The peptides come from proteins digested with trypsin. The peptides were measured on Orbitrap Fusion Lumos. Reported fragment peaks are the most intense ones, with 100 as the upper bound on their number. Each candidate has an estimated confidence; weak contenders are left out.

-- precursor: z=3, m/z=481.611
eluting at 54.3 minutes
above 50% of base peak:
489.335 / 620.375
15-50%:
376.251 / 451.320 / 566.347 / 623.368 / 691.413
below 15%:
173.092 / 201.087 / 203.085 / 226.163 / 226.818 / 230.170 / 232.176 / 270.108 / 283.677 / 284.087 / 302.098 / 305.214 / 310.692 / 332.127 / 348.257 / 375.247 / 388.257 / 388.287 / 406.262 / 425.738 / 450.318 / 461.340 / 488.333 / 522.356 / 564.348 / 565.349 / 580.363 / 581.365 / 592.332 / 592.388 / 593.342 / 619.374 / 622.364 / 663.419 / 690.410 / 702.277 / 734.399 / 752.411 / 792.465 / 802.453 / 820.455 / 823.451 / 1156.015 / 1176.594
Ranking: {"[TMTpro]-ALMAEGDK[TMTpro]": "secure"}
Mods: a TMTpro tag on the N-terminus and a TMTpro tag on K8
Formula: C50[13C]14H109N11[15N]4O19S
Calculated mass: 1441.8096 Da
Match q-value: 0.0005
Stretches of unproven order: none
Labelled peaks: 173.092 = internal AE-CO; 201.087 = internal AE; 203.085 = internal MA; 226.163 = y1++; 283.677 = y2++; 284.087 = internal EGD-H2O; 302.098 = internal EGD; 305.214 = whole tag; 332.127 = internal MAE; 348.257 = a1; 376.251 = b1; 451.320 = y1; 461.340 = a2; 489.335 = b2; 566.347 = y2; 620.375 = b3; 623.368 = y3; 663.419 = a4; 691.413 = b4; 734.399 = y4-H2O; 752.411 = y4; 792.465 = a5; 820.455 = b5; 823.451 = y5